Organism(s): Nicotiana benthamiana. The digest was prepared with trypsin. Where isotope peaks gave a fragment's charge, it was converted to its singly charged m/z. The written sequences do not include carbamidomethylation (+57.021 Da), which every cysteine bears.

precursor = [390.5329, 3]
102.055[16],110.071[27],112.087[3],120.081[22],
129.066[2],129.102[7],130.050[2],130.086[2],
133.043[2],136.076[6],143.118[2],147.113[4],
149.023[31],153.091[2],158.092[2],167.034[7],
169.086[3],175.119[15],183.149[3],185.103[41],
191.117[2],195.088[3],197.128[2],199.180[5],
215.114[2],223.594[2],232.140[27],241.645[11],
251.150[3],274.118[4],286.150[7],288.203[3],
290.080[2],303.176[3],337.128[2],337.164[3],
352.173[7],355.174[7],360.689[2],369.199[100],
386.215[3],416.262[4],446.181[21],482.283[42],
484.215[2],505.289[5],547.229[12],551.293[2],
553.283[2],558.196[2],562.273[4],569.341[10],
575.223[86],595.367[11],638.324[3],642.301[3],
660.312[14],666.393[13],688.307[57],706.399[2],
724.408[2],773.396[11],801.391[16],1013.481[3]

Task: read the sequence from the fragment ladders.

The neutral mass calculated from the precursor m/z 390.5329 and charge 3+ is 1168.577 Da.

y series, C-terminal end first, starting from the mass of water plus a proton (19.018):
y1 175.119: +156.101 = R
y2 232.140: +57.021 = G
y3 369.199: +137.059 = H
y4 482.283: +113.084 = L/I
y5 595.367: +113.084 = L/I
y6 724.408: +129.041 = E
y8 1013.481: +289.073 = a mass that would fit C(+57.02) + E
How far from the last y ion to MH+? 156.10 = R

b series, read from the N-terminus, beginning at a proton (1.007):
b2 286.150: +285.143 = a mass that would fit E + R, or V + W
b3 446.181: +160.031 = C(+57.02)
b4 575.223: +129.042 = E
b5 688.307: +113.084 = L/I
b6 801.391: +113.084 = L/I
Subtracting water and the last b ion from MH+: 350.18 = an unresolved gap

The complement of y 1013.481 lies 129.04 from b 286.150: E

The peptide matched here is RECELIHGR; its mass is calculated as 1168.577 Da. Note that the steps do not separate L from I.

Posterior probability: 99%
Assignments: 102.055 is imm E, 110.071 is imm H, 112.087 is imm R-NH3, 133.043 is imm C(cam), 158.092 is y1-NH3, 175.119 is y1, 185.103 is y3(2+), 195.088 is int(HG), 215.114 is y2-NH3, 223.594 is b3(2+), 232.140 is y2, 241.645 is y4(2+), 251.150 is int(IH), 286.150 is b2, 290.080 is int(EC), 352.173 is y3-NH3, 369.199 is y3, 446.181 is b3, 482.283 is y4, 547.229 is a4, 558.196 is b4-NH3, 575.223 is b4, 595.367 is y5, 660.312 is a5, 688.307 is b5, 706.399 is y6-H2O, 724.408 is y6, 773.396 is a6, 801.391 is b6, 1013.481 is y8